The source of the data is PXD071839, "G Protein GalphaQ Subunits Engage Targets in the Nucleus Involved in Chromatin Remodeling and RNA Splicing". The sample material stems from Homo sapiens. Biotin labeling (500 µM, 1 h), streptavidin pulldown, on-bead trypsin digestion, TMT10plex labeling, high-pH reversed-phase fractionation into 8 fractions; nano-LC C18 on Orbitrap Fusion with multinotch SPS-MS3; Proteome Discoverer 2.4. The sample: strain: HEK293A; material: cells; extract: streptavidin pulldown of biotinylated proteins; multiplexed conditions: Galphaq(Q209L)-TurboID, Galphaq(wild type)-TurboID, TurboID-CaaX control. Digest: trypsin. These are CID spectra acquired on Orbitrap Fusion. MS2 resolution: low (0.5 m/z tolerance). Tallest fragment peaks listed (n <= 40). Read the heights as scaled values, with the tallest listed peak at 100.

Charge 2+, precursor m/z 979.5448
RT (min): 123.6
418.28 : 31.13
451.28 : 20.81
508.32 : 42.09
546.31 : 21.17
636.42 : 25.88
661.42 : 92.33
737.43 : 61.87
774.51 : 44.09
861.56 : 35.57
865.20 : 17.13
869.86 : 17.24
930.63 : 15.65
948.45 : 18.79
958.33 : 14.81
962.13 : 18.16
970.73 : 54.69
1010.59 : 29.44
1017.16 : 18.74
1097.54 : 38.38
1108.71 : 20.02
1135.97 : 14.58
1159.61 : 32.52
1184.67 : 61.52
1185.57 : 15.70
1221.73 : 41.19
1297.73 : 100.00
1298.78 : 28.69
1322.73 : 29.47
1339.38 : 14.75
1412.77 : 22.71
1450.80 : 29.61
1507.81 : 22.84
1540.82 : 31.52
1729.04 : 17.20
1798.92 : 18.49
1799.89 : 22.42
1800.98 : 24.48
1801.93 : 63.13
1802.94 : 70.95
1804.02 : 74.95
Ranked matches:
1) [TMTpro]-LQDLSSC[Carbamidomethyl]ITQGK[TMTpro], probability 0.99
Modified residues: a TMTpro tag on the N-terminus, carbamidomethylation on C7 and a TMTpro tag on K12; Share of listed intensity explained: 68%; Backbone bonds with an ion: 11 of 11; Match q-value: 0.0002; Organism: Homo sapiens; Neutral mass: 1957.075 Da
Peak assignments:
b1 418.28
y1 451.28
y2 508.32
b2 546.31
y3 636.42
b3 661.42
y4 737.43
b4 774.51
b5 861.56
b6-H2O 930.63
b6 948.45
p-H2O^2 970.73
y6 1010.59
y7 1097.54
b7 1108.71
y8 1184.67
y8 iso1 1185.57
b8 1221.73
y9 1297.73
y9 iso1 1298.78
b9 1322.73
y10 1412.77
b10 1450.80
b11 1507.81
y11 1540.82